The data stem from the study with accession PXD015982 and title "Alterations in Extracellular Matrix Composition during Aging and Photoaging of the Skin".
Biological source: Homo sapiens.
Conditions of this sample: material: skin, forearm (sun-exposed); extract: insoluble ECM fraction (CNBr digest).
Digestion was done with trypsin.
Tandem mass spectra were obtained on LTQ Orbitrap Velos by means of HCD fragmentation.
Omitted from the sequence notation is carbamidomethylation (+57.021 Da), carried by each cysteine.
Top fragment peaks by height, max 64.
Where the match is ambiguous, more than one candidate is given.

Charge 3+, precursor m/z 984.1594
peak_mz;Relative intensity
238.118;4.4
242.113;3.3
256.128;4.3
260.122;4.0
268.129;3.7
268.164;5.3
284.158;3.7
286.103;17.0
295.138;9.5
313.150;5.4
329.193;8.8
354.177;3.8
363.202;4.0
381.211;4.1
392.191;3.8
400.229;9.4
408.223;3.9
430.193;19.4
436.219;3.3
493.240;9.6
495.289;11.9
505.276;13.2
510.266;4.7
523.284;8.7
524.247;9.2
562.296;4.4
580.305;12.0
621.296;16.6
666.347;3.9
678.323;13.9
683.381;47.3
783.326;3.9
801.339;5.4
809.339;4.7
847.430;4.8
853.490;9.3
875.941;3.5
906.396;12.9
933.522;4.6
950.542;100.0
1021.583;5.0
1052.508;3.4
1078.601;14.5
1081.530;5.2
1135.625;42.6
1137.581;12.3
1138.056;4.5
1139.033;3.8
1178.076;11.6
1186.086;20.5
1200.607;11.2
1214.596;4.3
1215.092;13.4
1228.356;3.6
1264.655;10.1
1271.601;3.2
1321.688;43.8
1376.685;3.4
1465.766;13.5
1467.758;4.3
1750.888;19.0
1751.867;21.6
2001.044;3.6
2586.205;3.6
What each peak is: -
Top candidate: none found
Precursor neutral mass: 2949.456 Da